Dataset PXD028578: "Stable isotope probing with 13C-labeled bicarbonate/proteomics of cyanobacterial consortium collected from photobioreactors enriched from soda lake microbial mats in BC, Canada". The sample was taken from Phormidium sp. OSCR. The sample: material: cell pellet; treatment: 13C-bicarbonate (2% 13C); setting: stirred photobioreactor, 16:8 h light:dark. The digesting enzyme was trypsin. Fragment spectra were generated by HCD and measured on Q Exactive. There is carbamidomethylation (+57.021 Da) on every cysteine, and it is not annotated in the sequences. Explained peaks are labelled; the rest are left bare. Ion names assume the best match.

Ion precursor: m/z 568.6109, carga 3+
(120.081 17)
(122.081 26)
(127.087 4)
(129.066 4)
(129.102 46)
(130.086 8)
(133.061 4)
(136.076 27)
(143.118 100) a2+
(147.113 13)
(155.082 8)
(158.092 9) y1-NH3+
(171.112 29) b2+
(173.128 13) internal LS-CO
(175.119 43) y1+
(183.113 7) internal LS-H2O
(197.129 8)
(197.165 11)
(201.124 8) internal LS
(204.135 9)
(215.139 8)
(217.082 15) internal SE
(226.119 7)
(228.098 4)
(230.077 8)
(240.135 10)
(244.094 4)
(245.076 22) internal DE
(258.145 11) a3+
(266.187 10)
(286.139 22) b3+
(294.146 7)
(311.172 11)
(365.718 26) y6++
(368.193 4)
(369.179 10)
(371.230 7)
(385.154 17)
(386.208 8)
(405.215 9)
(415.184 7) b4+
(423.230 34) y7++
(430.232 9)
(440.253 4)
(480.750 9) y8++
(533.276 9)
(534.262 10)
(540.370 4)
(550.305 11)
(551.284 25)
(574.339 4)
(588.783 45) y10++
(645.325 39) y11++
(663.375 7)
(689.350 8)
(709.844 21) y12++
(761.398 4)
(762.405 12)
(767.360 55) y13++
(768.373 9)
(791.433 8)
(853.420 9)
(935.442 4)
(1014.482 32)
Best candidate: GLDELSEDDRQTVAR 99%
Modifications: none
Formula: C68H114N22O29
Share of listed intensity explained: 52%
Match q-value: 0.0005
Precursor neutral mass: 1702.811 Da
Specificity: one end was not made by the enzyme
Order not shown by the fragments: G1-L2, S6-E7, R10-A14